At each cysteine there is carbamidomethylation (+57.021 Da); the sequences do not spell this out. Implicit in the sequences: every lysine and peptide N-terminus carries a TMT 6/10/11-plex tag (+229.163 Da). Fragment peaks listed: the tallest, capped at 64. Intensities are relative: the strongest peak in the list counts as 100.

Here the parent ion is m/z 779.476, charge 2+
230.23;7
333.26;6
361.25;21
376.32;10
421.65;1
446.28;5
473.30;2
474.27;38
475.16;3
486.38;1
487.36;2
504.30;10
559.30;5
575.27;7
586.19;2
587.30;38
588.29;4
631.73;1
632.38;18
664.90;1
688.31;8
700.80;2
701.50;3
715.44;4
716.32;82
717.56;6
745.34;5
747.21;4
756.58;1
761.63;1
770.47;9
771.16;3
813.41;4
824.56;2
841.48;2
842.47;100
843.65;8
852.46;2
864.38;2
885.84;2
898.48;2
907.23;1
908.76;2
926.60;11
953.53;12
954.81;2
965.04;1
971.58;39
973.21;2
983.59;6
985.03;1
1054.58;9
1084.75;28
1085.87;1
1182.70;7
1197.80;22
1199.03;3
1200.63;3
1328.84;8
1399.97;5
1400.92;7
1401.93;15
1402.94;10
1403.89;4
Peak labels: {"a1": 333.26, "b1": 361.25, "y1": 376.32, "a2": 446.28, "b2": 474.27, "b2 isotope": 475.16, "y2": 504.30, "a3": 559.30, "y3": 575.27, "b3": 587.30, "b3 isotope": 588.29, "y4": 632.38, "a4": 688.31, "b4": 716.32, "y5": 745.34, "precursor-H2O 2+": 770.47, "b5": 813.41, "y6-H2O": 824.56, "y6": 842.47, "y6 isotope": 843.65, "a6": 898.48, "b6": 926.60, "y7-H2O": 953.53, "y7": 971.58, "b7": 983.59, "b8": 1054.58, "y8": 1084.75, "y8 isotope": 1085.87, "b9": 1182.70, "y9": 1197.80}
Best match: MLIEPLGAQK
Probability: 99%
PTMs: only the fixed ones; Theoretical neutral mass: 1556.9366 Da; Explained intensity: 82%; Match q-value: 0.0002; Protein: Bifunctional protein FolD (PAPYR_7243, A0ABQ8UHG2); Position in protein: 173-182; Protein's organism: Paratrimastix pyriformis; Residues whose order the peaks leave open: none

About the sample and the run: Derived from Paratrimastix pyriformis. The sample: material: cells; tmt channels: differential centrifugation subcellular fractions (LOPIT). Digested with trypsin. These are CID spectra acquired on Orbitrap Fusion. The fragment scans are low resolution (about ±0.5 m/z).